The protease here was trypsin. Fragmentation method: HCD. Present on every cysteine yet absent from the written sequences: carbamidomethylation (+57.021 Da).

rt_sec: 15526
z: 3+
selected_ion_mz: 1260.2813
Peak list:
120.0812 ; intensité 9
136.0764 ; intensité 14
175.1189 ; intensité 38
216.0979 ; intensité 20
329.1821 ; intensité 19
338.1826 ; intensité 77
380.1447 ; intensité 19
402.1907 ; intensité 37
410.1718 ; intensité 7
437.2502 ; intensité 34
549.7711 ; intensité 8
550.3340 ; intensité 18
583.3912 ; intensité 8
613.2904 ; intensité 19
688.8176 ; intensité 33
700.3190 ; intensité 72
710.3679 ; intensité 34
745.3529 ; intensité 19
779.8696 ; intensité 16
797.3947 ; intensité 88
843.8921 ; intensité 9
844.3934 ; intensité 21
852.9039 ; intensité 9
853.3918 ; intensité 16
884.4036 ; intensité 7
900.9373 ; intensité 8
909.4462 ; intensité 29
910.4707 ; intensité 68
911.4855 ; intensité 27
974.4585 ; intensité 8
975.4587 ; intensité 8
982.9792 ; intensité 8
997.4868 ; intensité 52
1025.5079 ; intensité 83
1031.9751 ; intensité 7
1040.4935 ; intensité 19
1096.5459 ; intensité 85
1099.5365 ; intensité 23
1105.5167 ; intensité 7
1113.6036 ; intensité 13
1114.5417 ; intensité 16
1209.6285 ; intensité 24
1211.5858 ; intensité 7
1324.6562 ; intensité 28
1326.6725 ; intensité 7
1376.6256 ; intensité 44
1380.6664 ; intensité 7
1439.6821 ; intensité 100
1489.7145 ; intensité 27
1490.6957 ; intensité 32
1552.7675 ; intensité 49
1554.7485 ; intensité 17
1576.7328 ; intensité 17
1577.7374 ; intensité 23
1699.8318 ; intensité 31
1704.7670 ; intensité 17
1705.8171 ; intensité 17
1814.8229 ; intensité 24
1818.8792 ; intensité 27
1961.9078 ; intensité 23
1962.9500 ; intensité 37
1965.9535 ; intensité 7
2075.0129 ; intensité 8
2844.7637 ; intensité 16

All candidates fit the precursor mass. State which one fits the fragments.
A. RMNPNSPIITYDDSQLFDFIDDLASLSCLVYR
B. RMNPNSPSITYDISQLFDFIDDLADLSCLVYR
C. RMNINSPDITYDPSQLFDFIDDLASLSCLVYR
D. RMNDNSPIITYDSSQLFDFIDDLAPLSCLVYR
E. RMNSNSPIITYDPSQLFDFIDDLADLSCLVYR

B, i.e. RMNPNSPSITYDISQLFDFIDDLADLSCLVYR. Series b and y, matched ions: 10 for A, 29 for B, 8 for C, 8 for D and 25 for E.

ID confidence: confident, 99%
Ion assignments: Imm-F = 120.0812 | Imm-Y = 136.0764 | y1 = 175.1189 | internal-SQ = 216.0979 | internal-ISQ = 329.1821 | y2 = 338.1826 | internal-TYD = 380.1447 | b3 = 402.1907 | internal-FDF = 410.1718 | y3 = 437.2502 | b10^2+ = 549.7711 | y4 = 550.3340 | b5 = 613.2904 | b12^2+ = 688.8176 | b6 = 700.3190 | y5 = 710.3679 | b13^2+ = 745.3529 | b14-H2O^2+ = 779.8696 | y6 = 797.3947 | b15-H2O^2+ = 843.8921 | b15-NH3^2+ = 844.3934 | b15^2+ = 852.9039 | b8 = 884.4036 | b16-NH3^2+ = 900.9373 | b16^2+ = 909.4462 | b17-NH3^2+ = 974.4585 | b17^2+ = 982.9792 | b9 = 997.4868 | y8 = 1025.5079 | b18-NH3^2+ = 1031.9751 | b18^2+ = 1040.4935 | y9 = 1096.5459 | b19-NH3^2+ = 1105.5167 | y10 = 1209.6285 | y11 = 1324.6562 | b12 = 1376.6256 | y12 = 1439.6821 | b13 = 1489.7145 | y13 = 1552.7675 | b14 = 1576.7328 | b14 M+1 = 1577.7374 | y14 = 1699.8318 | y17 = 2075.0129